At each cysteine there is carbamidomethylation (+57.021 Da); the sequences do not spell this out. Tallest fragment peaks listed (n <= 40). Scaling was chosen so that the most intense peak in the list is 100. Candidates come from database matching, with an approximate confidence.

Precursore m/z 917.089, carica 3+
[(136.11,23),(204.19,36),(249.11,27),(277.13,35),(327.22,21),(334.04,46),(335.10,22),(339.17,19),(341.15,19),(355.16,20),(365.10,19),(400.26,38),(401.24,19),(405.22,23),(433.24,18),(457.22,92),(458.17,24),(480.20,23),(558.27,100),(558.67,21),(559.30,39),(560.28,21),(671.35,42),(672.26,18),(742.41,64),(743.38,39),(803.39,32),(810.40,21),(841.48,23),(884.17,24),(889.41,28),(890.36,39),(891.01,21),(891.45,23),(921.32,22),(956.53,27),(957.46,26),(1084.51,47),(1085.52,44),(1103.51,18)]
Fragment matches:
204.19: y2 +GK
400.26: y4 +PV
457.22: y5 +G
558.27: y6 +T
671.35: y7 +I
742.41: y8 +A
841.48: y9 +V
956.53: y10 +D
1084.51: y12 +GA
277.13: b2 +IY
334.04: b3 +G
433.24: b4 +V
249.11: a2
405.22: a4
136.11: Imm-Y
458.17: y5 13C
672.26: y7 13C
743.38: y8 13C
Ranking:
1. IYGVCSSYLCGM[+15.9949]EEGADVAITGPVGK, 99%
Formula: C117H185N29O41S3
Share of listed intensity explained: 57%
Cleavages seen: 12 of 25
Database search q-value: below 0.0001
From protein: Ferredoxin--NADP reductase (Tery_3658, Q10YF4)
Residues: 217-242
Protein's organism: Trichodesmium erythraeum
Neutral mass: 2748.245 Da
Residues the ladder does not order: I1-Y2, C5-E14, G15-A16, P23-V24, G25-K26

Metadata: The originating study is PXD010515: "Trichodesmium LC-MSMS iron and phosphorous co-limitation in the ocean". In terms of species, the sample is from Trichodesmium erythraeum IMS101. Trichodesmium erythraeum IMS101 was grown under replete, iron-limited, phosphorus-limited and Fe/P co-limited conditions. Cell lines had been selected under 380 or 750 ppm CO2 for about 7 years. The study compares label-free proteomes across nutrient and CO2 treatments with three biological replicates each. The digesting enzyme was trypsin. The instrument in this experiment was Orbitrap Fusion. Fragment masses are of low resolution, good to about 0.5 m/z.